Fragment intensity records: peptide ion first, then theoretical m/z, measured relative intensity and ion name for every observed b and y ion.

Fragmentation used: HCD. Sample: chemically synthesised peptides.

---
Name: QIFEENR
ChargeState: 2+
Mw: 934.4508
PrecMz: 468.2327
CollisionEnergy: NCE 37
m_z: [175.12, 242.15, 289.16, 347.66, 418.20, 547.25, 694.32, 807.40]
ab: [0.250, 0.029, 0.418, 0.012, 0.387, 0.490, 1.000, 0.072]
ion: ["y1", "b2", "y2", "y5²⁺", "y3", "y4", "y5", "y6"]

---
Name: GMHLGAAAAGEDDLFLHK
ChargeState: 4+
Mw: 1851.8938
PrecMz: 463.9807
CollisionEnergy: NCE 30
m_z: [147.11, 272.67, 284.14, 284.17, 319.66, 326.13, 329.21, 355.18, 382.19, 386.72, 390.69, 397.26, 439.21, 444.23, 496.23, 508.76, 537.27, 544.32, 567.27, 572.79, 608.30, 638.31, 643.82, 657.41, 709.35, 772.44, 780.38, 837.40, 887.46, 1016.50, 1073.53, 1144.56]
ab: [0.208, 0.025, 0.027, 0.541, 0.087, 0.304, 0.056, 0.071, 0.047, 0.053, 0.009, 0.291, 0.145, 0.168, 0.200, 0.141, 1.000, 0.494, 0.747, 0.702, 0.147, 0.998, 0.012, 0.247, 0.483, 0.269, 0.044, 0.015, 0.568, 0.076, 0.221, 0.028]
ion: ["y1", "y4²⁺", "b6²⁺", "y2", "b7²⁺", "b3", "y5²⁺", "b8²⁺", "y10³⁺", "y6²⁺", "b9²⁺", "y3", "b4", "y7²⁺", "b5", "y8²⁺", "y9²⁺", "y4", "b6", "y10²⁺", "y11²⁺", "b7", "y12²⁺", "y5", "b8", "y6", "b9", "b10", "y7", "y8", "y9", "y10"]

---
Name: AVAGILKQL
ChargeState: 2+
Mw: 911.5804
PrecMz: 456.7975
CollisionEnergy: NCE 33
m_z: [132.10, 171.11, 242.15, 251.17, 260.16, 299.17, 307.72, 336.23, 371.74, 388.26, 412.26, 501.34, 525.34, 614.42, 653.43, 671.45, 742.48, 781.49, 841.55]
ab: [0.087, 1.000, 0.886, 0.002, 0.221, 0.134, 0.024, 0.002, 0.004, 0.414, 0.035, 0.190, 0.014, 0.024, 0.012, 0.102, 0.177, 0.024, 0.004]
ion: ["y1", "b2", "b3", "y4²⁺", "y2", "b4", "y5²⁺", "y6²⁺", "y7²⁺", "y3", "b5", "y4", "b6", "y5", "b7", "y6", "y7", "b8", "y8"]

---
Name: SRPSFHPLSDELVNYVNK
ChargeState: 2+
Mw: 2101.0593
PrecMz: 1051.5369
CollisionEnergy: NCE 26
m_z: [244.14, 261.16, 360.22, 523.29, 562.78, 637.33, 683.84, 712.35, 733.38, 790.40, 871.93, 921.46, 978.48, 1124.55, 1366.68, 1390.72, 1465.74, 1579.79, 1742.85, 1841.92]
ab: [0.136, 0.572, 0.156, 0.172, 0.153, 0.330, 0.136, 0.391, 0.190, 0.842, 1.000, 0.656, 0.640, 0.308, 0.162, 0.237, 0.278, 0.176, 0.169, 0.179]
ion: ["b2", "y2", "y3", "y4", "b10²⁺", "y5", "b12²⁺", "b6", "b13²⁺", "b14²⁺", "b15²⁺", "b16²⁺", "b17²⁺", "b10", "b12", "y12", "b13", "b14", "b15", "b16"]

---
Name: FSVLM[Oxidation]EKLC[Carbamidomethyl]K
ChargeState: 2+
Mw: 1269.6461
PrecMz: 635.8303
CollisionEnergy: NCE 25
m_z: [147.11, 235.11, 307.14, 334.18, 412.70, 420.23, 447.26, 469.25, 518.78, 548.32, 562.30, 677.37, 723.34, 824.40, 851.43, 937.48, 964.52, 1036.55, 1123.58, 1124.55]
ab: [0.438, 0.448, 0.512, 0.381, 0.090, 0.273, 0.155, 0.454, 1.000, 0.200, 0.826, 0.333, 0.108, 0.797, 0.124, 0.954, 0.273, 0.339, 0.095, 0.295]
ion: ["y1", "b2", "y2", "b3", "y6²⁺", "y3", "b4", "y7²⁺", "y8²⁺", "y4", "y9²⁺", "y5", "b6", "y6", "b7", "y7", "b8", "y8", "y9", "b9"]

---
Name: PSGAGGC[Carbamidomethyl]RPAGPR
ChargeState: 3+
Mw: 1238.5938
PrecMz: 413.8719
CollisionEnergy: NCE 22
m_z: [175.12, 185.09, 242.11, 249.15, 313.15, 372.17, 435.72, 456.21, 464.23, 484.72, 497.28, 499.75, 528.26, 571.78]
ab: [0.005, 0.095, 0.012, 0.005, 0.018, 0.013, 0.015, 0.006, 0.109, 0.004, 0.026, 0.043, 0.633, 1.000]
ion: ["y1", "b2", "b3", "y5²⁺", "b4", "b8²⁺", "y8²⁺", "b10²⁺", "y9²⁺", "b11²⁺", "y5", "y10²⁺", "y11²⁺", "y12²⁺"]

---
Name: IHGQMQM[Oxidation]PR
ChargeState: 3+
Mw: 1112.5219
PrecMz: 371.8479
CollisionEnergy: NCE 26
m_z: [136.59, 175.12, 210.11, 218.62, 251.15, 272.17, 274.14, 284.14, 308.17, 339.66, 348.17, 419.21, 421.69, 436.23, 500.73, 547.27, 567.27, 678.31, 695.33, 842.36]
ab: [0.098, 0.249, 0.035, 0.017, 0.284, 1.000, 0.034, 0.039, 0.110, 0.096, 0.048, 0.648, 0.013, 0.660, 0.009, 0.344, 0.312, 0.063, 0.144, 0.028]
ion: ["y2²⁺", "y1", "y3²⁺", "b4²⁺", "b2", "y2", "y4²⁺", "b5²⁺", "b3", "y5²⁺", "b6²⁺", "y3", "b7²⁺", "b4", "y8²⁺", "y4", "b5", "y5", "b6", "b7"]

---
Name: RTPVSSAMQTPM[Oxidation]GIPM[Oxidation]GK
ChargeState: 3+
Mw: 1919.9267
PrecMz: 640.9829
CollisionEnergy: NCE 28
m_z: [147.11, 204.13, 258.16, 350.19, 415.71, 431.71, 448.22, 454.28, 482.24, 530.27, 541.31, 618.33, 628.34, 680.82, 699.38, 737.36, 765.36, 830.42, 862.42, 958.48, 963.46, 1059.53]
ab: [0.134, 0.047, 0.050, 0.118, 0.035, 1.000, 0.825, 0.095, 0.138, 0.305, 0.035, 0.165, 0.157, 0.033, 0.710, 0.028, 0.094, 0.404, 0.913, 0.309, 0.110, 0.392]
ion: ["y1", "y2", "b2", "b7²⁺", "b8²⁺", "y8²⁺", "y4", "b4", "y9²⁺", "b10²⁺", "b5", "y6", "b6", "b13²⁺", "b7", "b14²⁺", "y7", "b8", "y8", "b9", "y9", "b10"]

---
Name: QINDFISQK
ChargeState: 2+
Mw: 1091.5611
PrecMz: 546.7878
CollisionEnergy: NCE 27
m_z: [147.11, 242.15, 275.17, 356.19, 362.20, 369.20, 426.22, 471.22, 475.29, 482.76, 618.29, 622.36, 731.37, 737.38, 818.40, 851.43, 946.46, 964.51]
ab: [0.214, 0.171, 0.105, 0.020, 1.000, 0.006, 0.108, 0.014, 0.411, 0.015, 0.025, 0.414, 0.012, 0.286, 0.008, 0.812, 0.017, 0.062]
ion: ["y1", "b2", "y2", "b3", "y3", "y6²⁺", "y7²⁺", "b4", "y4", "y8²⁺", "b5", "y5", "b6", "y6", "b7", "y7", "b8", "y8"]

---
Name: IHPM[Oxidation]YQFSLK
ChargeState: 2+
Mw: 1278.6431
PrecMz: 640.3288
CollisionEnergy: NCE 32
m_z: [147.11, 251.15, 260.20, 347.23, 393.68, 494.30, 515.26, 583.79, 622.36, 785.42, 932.45, 933.43, 1020.46, 1029.51]
ab: [0.097, 1.000, 0.047, 0.032, 0.022, 0.056, 0.229, 0.137, 0.053, 0.071, 0.024, 0.027, 0.024, 0.773]
ion: ["y1", "b2", "y2", "y3", "b6²⁺", "y4", "y8²⁺", "y9²⁺", "y5", "y6", "y7", "b7", "b8", "y8"]